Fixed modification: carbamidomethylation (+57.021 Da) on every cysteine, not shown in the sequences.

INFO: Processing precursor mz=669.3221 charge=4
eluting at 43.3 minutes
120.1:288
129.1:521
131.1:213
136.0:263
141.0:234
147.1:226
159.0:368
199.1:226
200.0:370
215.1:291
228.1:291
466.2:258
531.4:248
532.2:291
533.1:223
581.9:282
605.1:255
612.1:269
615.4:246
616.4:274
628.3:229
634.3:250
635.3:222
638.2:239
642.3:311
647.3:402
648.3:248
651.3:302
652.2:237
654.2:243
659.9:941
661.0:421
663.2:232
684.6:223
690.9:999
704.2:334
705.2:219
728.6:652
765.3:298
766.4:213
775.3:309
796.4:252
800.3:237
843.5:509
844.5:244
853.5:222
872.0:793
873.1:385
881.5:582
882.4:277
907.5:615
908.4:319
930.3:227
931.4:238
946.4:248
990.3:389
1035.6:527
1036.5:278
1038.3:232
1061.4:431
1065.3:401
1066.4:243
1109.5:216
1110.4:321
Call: ASEGFIGAQAGPGKDQVASQAGDHYGR [99%]
Chemical formula: C113H172N36O40 | Precursor mass error: +2.3 ppm | Matched intensity: 42% | Order not fixed by the main ion series: A1-S2, G4-F5, G7-Q9, P12-V17, S19-Q20, H24-R27
Explained peaks: 690.9 is y21^3, 872.0 is y17^2, 728.6 is y22^3, 907.5 is y18^2, 1035.6 is y21^2, 843.5 is y16^2, 1061.4 is y10, 647.3 is y5, 990.3 is y9, 159.0 is b2, 704.2 is y6, 775.3 is y7, 532.2 is y4, 120.1 is imm F, 581.9 is y17^3, 136.0 is imm Y, 605.1 is b6, 796.4 is y24^3, 634.3 is a7, 531.4 is y10^2, 141.0 is b2-18, 131.1 is a2

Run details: Organism(s): Exaiptasia diaphana. Sample conditions: material: host tissue fraction (symbionts removed). Protein digestion was performed with trypsin. Acquisition details: instrument Orbitrap Fusion Lumos, fragmentation HCD. MS2 resolution: low (0.5 m/z tolerance).